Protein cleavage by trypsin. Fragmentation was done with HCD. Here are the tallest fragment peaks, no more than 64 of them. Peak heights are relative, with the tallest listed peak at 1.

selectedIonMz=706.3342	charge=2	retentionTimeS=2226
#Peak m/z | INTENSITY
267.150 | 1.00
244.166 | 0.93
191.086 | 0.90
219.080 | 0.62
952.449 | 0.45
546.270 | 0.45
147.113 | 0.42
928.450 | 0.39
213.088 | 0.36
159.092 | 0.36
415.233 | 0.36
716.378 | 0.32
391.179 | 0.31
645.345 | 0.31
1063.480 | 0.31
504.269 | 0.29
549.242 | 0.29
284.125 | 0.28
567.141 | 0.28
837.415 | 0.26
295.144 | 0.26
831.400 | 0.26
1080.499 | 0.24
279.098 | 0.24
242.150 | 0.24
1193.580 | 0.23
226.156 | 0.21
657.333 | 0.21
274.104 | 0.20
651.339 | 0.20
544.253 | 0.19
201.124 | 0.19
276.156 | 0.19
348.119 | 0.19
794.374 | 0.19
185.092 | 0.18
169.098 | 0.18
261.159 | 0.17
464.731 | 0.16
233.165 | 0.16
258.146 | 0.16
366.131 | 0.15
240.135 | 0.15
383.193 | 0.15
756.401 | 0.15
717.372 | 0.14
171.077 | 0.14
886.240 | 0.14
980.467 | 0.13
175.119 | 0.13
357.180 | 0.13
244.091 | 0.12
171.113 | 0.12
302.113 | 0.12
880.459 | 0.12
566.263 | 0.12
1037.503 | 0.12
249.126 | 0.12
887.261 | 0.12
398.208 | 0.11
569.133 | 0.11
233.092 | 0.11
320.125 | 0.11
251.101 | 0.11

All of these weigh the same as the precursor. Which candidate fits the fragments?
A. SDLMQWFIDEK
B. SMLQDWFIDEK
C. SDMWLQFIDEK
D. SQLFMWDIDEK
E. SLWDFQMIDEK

B fits best. A count of matched b and y ions gives 6 for A, 10 for B, 5 for C, 4 for D and 5 for E.

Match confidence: high, 99%
Peak annotations:
147.113  y1
276.156  y2
391.179  y3
504.269  y4
651.339  y5
837.415  y6
952.449  y7
1080.499  y8
1193.580  y9
219.080  b2
258.146  y2-H2O
1063.480  y8-NH3
191.086  a2
357.180  internal LQD
159.092  immonium W